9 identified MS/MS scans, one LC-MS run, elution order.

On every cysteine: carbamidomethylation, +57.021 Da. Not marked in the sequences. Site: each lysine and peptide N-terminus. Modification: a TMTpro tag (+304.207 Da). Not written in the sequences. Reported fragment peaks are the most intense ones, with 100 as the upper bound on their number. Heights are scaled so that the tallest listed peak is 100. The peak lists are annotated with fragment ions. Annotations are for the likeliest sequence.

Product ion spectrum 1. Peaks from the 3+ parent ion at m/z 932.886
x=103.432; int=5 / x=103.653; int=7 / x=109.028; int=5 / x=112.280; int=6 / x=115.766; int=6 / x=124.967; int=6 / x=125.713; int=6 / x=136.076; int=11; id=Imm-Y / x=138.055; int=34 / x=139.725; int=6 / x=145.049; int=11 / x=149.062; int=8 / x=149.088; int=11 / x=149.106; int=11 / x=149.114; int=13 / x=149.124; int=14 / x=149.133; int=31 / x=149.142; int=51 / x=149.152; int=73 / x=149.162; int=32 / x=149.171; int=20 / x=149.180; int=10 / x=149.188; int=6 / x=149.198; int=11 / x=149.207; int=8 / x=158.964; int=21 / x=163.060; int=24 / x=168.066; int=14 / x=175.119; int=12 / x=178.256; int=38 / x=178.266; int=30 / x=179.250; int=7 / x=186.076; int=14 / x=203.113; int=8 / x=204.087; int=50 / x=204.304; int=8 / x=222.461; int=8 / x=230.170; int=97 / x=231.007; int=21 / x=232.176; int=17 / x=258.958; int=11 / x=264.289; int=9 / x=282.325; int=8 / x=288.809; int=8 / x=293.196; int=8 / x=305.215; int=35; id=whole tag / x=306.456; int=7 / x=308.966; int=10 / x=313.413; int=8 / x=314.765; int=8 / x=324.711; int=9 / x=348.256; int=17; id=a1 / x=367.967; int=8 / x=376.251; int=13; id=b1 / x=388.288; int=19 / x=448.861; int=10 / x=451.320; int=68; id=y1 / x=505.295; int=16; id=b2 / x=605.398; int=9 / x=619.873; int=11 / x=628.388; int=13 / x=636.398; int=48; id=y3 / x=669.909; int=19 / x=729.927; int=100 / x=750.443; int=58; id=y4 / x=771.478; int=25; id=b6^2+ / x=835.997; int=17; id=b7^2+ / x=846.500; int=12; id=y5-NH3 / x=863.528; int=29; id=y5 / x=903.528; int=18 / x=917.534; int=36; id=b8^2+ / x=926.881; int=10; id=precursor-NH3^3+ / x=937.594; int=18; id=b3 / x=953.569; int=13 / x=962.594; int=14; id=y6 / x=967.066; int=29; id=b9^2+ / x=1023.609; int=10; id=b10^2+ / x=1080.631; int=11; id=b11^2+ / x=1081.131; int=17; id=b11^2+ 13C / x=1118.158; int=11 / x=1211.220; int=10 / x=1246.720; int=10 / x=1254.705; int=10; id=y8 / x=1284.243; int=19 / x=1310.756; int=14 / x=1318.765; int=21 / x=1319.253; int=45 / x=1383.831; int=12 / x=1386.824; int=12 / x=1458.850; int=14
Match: AEKKGDEYVINGQK isolated at M+1 - near certain, 99%
Modifications: only the fixed ones | Intensity explained: 29% | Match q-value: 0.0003 | Source protein: Medium-chain specific acyl-CoA dehydrogenase, mitochondrial (Acadm, P45952) | Residues: 176-189

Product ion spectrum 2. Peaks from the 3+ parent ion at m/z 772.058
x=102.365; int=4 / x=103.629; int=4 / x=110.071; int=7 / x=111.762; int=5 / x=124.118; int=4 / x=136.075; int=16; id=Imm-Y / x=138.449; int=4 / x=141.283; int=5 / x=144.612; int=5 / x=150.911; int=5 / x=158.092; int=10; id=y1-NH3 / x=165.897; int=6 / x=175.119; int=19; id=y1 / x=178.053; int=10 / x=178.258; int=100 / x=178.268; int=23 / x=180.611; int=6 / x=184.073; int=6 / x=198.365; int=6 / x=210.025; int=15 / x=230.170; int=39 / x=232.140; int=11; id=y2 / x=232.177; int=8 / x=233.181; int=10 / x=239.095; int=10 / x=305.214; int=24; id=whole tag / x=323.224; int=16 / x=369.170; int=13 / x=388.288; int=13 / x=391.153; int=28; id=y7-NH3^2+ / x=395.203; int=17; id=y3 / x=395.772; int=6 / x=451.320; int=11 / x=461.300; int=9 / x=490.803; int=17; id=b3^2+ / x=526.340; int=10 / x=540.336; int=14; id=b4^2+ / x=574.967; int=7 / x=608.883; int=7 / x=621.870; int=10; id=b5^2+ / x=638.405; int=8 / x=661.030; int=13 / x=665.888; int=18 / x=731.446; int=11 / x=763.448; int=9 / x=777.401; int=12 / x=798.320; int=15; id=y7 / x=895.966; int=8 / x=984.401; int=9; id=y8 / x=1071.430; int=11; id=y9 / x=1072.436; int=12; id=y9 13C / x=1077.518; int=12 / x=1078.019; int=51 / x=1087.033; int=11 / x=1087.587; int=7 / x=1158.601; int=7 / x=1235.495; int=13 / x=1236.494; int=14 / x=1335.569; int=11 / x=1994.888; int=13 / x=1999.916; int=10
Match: NKEVYSWGCGEYGR isolated at M+1 - near certain, 99%
Modifications: only the fixed ones | Intensity explained: 26% | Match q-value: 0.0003 | Source protein: Serine/threonine-protein kinase Nek9 (Nek9, Q8K1R7) | Residues: 498-511

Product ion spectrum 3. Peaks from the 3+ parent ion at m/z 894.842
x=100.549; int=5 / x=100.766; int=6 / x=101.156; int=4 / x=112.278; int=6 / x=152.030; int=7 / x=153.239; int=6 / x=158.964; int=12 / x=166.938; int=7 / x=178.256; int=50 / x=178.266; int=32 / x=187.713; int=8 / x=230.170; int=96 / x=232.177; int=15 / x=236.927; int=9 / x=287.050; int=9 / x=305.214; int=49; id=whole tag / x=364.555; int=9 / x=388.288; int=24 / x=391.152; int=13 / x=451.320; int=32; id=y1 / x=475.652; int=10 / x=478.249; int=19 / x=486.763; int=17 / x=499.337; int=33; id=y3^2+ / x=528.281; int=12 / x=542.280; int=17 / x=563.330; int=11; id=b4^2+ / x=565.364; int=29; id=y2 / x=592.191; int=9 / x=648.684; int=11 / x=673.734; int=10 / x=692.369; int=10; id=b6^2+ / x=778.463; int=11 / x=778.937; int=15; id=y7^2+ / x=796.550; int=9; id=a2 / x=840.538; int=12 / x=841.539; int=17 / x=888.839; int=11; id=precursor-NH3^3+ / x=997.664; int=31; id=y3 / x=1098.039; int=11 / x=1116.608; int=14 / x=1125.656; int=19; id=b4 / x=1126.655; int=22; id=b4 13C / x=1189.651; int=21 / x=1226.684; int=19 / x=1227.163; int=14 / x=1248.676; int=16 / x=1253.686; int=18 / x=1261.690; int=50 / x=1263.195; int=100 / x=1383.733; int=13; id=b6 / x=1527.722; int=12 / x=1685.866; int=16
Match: SKWDEEWDKNK isolated at M+1 - near certain, 99%
Modifications: only the fixed ones | Intensity explained: 27% | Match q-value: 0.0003 | Source protein: Clathrin interactor 1 (Clint1, Q99KN9) | Residues: 190-200

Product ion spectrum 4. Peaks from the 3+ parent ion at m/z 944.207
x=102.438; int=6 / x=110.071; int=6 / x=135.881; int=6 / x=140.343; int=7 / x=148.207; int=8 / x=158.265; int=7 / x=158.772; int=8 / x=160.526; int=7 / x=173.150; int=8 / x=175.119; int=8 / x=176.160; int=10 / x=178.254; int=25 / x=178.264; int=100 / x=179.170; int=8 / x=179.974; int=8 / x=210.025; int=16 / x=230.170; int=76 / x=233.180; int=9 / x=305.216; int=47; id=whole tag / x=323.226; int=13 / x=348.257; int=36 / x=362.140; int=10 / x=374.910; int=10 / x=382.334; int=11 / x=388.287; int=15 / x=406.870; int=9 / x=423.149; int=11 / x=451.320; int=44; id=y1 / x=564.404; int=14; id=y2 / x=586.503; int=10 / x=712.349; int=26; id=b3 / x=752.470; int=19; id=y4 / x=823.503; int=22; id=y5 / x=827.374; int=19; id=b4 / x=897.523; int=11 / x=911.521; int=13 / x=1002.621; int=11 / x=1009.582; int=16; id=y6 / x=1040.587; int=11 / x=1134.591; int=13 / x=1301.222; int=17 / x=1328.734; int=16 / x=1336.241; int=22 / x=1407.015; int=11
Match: YEDDKKEWAGMLK isolated at M+1 - near certain, 99%
Modifications: only the fixed ones | Intensity explained: 26% | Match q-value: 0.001 | Source protein: Kelch-like protein 41 (Klhl41, A2AUC9) | Residues: 571-583

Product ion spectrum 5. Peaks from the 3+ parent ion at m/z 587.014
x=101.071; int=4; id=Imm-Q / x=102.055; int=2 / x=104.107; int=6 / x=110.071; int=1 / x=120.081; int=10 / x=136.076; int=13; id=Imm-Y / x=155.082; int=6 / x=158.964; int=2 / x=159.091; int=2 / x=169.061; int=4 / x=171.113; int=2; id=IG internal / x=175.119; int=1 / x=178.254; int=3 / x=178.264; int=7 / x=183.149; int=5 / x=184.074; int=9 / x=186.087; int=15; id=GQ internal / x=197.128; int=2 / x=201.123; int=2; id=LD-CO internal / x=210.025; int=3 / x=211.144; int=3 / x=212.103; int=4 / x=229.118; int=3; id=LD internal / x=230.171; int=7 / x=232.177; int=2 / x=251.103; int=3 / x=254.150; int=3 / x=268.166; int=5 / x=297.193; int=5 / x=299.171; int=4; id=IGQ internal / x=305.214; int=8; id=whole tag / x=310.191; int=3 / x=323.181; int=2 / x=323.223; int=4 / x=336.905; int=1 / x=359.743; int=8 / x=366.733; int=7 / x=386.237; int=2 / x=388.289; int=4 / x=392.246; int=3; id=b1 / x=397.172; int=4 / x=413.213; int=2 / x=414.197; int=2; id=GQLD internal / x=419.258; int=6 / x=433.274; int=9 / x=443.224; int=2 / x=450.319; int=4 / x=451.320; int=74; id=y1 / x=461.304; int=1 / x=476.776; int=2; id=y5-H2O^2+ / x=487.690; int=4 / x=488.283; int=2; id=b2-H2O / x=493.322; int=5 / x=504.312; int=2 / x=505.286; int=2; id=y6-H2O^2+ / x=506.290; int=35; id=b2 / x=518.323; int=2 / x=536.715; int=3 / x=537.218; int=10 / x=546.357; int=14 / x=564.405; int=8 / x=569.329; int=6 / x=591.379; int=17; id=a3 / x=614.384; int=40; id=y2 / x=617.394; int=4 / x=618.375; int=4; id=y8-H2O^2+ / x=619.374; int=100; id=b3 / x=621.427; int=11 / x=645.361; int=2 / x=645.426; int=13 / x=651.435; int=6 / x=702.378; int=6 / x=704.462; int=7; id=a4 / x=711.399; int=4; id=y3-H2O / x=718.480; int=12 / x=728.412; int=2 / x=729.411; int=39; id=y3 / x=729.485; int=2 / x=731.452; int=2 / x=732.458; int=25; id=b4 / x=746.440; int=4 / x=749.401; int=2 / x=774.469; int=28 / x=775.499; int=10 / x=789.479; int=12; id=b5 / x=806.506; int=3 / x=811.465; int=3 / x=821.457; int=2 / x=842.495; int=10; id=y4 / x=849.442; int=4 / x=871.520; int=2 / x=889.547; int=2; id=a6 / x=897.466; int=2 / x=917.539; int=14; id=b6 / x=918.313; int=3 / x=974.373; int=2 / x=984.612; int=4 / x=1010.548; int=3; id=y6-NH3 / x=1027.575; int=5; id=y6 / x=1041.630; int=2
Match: SNLIGQLDYK - near certain, 99%
Modifications: only the fixed ones | Intensity explained: 57% | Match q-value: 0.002 | Source protein: Trifunctional enzyme subunit alpha, mitochondrial (Hadha, Q8BMS1) | Residues: 427-436 | Cleavage: one end was not made by the enzyme

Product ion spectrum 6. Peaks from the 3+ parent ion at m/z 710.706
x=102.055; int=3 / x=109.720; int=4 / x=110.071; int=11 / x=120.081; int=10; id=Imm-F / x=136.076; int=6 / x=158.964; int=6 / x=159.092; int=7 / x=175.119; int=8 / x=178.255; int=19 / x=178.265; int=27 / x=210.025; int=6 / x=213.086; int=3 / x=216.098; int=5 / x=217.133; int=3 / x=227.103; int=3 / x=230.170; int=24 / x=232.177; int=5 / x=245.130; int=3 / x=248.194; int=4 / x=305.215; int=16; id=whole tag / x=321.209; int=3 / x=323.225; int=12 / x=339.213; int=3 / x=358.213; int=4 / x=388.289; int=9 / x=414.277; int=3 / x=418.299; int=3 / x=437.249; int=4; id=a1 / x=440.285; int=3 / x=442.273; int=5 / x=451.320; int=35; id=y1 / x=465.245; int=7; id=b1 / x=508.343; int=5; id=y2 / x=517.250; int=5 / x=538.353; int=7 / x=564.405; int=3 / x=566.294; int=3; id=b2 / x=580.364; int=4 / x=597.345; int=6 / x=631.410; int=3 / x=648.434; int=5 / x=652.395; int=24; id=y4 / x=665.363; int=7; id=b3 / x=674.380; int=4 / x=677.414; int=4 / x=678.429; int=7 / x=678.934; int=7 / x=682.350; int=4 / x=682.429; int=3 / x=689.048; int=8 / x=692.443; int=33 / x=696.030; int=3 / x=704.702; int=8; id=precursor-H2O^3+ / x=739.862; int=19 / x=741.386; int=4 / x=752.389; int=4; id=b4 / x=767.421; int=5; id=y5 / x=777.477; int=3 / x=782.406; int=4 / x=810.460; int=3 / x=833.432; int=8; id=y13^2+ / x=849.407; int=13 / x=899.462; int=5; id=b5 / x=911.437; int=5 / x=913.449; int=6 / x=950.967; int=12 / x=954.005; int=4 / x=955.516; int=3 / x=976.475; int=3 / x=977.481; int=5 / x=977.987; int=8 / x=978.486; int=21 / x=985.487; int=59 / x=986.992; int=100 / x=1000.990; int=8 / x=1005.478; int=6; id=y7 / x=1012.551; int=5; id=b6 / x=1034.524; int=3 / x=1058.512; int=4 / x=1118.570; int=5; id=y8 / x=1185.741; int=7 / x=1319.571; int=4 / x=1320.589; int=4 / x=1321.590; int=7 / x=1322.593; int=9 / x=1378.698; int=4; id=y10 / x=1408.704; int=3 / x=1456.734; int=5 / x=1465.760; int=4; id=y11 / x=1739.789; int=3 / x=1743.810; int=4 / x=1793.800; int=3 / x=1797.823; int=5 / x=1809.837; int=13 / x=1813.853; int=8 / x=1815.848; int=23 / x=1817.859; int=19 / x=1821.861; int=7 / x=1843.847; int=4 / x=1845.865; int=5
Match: CTVSFLLSEDGSGK, carrying a sodium ion in place of a proton (+21.982 Da) at an undetermined site - very likely, 90%
Source protein: Hexokinase-1 (Hk1, P17710) | Residues: 942-955

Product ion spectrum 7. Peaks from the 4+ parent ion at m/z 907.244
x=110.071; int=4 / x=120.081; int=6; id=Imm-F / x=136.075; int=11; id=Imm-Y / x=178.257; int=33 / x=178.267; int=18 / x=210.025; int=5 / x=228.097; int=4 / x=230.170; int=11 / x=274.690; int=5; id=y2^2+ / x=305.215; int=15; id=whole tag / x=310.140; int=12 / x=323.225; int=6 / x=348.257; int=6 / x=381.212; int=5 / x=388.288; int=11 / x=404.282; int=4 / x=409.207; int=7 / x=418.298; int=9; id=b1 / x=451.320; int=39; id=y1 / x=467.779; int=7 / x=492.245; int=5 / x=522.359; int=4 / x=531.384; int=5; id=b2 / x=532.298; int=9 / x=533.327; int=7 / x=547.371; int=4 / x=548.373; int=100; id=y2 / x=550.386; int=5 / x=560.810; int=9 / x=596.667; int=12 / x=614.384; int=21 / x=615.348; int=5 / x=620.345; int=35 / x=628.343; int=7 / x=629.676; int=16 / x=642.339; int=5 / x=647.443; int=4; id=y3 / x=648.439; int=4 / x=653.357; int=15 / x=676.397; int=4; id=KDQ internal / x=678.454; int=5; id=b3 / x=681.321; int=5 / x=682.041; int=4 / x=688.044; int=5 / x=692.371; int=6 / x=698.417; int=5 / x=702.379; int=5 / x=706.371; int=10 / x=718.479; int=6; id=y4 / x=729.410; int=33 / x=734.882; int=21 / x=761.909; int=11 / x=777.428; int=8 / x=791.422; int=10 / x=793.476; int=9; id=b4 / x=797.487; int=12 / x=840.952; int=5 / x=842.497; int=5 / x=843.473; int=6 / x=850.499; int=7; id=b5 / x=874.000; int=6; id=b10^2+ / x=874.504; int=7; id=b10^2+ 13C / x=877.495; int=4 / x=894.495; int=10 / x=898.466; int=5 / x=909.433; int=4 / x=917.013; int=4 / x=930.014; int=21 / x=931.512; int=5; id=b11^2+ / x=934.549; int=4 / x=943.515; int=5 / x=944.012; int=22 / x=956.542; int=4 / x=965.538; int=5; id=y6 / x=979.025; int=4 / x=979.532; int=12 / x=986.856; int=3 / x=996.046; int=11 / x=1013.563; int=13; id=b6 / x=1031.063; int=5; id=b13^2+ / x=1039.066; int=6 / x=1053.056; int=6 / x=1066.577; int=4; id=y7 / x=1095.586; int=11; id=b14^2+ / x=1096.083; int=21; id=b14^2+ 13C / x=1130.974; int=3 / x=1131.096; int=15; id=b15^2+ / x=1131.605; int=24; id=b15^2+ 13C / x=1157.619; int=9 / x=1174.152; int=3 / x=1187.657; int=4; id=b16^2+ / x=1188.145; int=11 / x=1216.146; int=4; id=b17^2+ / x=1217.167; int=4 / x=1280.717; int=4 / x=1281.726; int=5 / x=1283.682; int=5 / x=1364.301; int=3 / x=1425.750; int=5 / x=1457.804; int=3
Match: LLFDGYATEKDQAEALGQTSCAVPK isolated at M+1 - near certain, 99%
Modifications: only the fixed ones | Intensity explained: 36% | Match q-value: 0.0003 | Source protein: Dystonin (Dst, Q91ZU6) | Residues: 3211-3235

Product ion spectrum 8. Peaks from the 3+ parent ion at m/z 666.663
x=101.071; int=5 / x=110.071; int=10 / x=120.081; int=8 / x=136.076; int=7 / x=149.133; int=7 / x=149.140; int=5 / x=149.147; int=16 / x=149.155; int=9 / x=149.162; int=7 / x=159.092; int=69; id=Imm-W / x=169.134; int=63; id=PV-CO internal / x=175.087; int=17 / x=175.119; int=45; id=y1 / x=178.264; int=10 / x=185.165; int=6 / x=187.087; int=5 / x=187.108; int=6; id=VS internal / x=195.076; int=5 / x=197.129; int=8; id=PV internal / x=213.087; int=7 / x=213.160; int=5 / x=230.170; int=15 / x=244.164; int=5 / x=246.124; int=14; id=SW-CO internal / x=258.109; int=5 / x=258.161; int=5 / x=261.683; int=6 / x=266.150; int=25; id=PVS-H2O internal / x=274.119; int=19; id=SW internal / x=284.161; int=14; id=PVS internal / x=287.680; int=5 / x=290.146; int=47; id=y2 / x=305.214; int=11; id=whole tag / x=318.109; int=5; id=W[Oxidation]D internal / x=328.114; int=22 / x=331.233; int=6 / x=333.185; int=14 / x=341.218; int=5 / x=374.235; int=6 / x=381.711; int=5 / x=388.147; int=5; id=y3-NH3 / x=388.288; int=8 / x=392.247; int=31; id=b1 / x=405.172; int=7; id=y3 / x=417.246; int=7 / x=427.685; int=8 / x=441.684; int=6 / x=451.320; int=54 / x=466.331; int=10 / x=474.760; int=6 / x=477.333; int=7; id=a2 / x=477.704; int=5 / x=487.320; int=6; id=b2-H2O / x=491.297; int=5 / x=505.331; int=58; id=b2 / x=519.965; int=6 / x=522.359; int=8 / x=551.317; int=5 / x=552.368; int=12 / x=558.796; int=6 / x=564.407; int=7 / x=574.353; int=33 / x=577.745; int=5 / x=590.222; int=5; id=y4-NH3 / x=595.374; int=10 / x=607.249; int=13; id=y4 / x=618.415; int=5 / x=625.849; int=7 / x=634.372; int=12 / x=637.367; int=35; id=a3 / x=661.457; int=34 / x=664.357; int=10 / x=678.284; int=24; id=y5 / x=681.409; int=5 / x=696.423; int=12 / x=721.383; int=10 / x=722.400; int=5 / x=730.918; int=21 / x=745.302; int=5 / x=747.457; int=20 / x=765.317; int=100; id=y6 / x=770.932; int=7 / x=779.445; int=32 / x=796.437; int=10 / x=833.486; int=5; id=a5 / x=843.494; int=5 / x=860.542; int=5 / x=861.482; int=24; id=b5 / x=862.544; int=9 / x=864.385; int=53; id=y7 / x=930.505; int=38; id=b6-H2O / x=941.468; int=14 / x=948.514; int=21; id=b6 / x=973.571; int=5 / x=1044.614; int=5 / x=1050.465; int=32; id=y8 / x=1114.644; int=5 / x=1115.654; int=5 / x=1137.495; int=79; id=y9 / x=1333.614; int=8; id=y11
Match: SLCPVSWVSAW[Oxidation]DDR - very likely, 90%
Modifications: oxidation on W11 | Intensity explained: 56% | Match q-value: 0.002 | Source protein: Cytochrome c oxidase subunit 6B1 (Cox6b1, P56391) | Residues: 63-76

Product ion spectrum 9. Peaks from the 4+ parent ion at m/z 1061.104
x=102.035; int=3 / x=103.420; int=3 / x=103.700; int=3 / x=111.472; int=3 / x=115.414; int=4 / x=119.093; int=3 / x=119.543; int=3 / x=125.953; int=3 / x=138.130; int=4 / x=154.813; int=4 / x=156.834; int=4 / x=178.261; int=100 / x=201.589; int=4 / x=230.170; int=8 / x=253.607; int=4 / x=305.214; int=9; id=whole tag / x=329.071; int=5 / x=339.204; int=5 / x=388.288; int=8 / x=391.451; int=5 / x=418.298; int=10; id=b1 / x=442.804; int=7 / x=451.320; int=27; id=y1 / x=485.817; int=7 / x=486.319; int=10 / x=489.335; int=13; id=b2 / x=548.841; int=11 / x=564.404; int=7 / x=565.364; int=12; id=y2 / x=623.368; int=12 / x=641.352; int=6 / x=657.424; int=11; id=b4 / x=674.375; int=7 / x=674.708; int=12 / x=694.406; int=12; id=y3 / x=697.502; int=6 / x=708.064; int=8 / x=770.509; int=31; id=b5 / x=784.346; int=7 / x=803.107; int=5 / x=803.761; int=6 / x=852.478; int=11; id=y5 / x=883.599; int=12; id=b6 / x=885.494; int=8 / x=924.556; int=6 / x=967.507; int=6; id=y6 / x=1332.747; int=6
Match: IAPALISSGISVVEQEKLDNLMLELDGTENK isolated at M+2 - very likely, 85%; alternatively other - long shot, 15%
Modifications: only the fixed ones | Intensity explained: 33% | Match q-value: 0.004 | Source protein: Gamma-enolase (Eno2, P17183) | Residues: 73-103

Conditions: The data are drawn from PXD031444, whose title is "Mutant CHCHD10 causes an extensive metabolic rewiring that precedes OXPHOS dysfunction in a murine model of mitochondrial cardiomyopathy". Species of origin: Mus musculus. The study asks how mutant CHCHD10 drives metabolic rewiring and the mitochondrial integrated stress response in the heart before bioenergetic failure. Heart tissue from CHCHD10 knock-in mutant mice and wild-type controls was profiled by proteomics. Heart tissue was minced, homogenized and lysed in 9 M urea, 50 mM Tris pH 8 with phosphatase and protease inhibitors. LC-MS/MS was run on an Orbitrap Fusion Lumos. The sample: material: heart. Protease for the digest: trypsin. The instrument was Orbitrap Fusion Lumos, and the fragmentation method was HCD.